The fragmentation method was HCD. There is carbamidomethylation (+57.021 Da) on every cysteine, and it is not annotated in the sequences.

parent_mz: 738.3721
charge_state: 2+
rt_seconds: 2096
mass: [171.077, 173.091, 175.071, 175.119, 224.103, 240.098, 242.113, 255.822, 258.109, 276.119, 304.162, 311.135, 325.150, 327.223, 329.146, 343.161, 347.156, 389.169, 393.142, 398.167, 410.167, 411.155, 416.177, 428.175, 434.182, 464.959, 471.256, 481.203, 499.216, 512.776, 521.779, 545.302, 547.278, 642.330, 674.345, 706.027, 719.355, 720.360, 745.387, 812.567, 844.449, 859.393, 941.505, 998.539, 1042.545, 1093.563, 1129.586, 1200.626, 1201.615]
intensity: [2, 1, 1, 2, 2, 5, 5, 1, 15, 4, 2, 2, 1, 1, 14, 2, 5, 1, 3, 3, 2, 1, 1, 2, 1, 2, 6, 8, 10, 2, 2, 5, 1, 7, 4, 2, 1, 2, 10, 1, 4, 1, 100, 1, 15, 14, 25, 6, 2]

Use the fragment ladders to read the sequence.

Precursor at m/z 738.3721 and 2+, hence neutral mass 1474.730 Da.

y series (read from the C-terminus; start 19.018, water plus a proton):
y1 175.119: +156.101 = R
y2 304.162: +129.043 = E
y4 545.302: +241.140 = a gap that could be L/I + Q
y5 674.345: +129.043 = E
y6 745.387: +71.042 = A
y7 844.449: +99.062 = V
y8 941.505: +97.056 = P
y9 1042.545: +101.040 = T
y10 1129.586: +87.041 = S
y11 1200.626: +71.040 = A
Remaining mass between the last y ion and MH+: 275.11 = a gap that could be F + Q, or K + M(+15.99), or M(+15.99) + Q

For the b series, read from the N-terminus and start from a proton (1.007):
b2 175.071: +174.064 = perhaps S + S
b3 276.119: +101.048 = T
b4 347.156: +71.037 = A
b5 434.182: +87.026 = S

These steps get as far as {174.064}TASTPVAE{241.140}ER, leaving the gaps open.

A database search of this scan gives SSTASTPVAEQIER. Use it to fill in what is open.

The gap of 174.064 is SS, calculated 174.064.
The gap of 241.140 is QI, calculated 241.143.
Calculated mass 1474.726 Da; observed 1474.730 Da.

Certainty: almost certain, 99%
Marked peaks:
- 173.091: internal TA
- 175.071: b2+
- 175.119: y1+
- 258.109: b3-H2O+
- 276.119: b3+
- 304.162: y2+
- 329.146: b4-H2O+
- 347.156: b4+
- 416.177: b5-H2O+
- 434.182: b5+
- 471.256: y8++
- 512.776: y9-H2O++
- 521.779: y9++
- 545.302: y4+
- 642.330: y12-H2O++
- 674.345: y5+
- 745.387: y6+
- 844.449: y7+
- 941.505: y8+
- 1042.545: y9+
- 1129.586: y10+
- 1200.626: y11+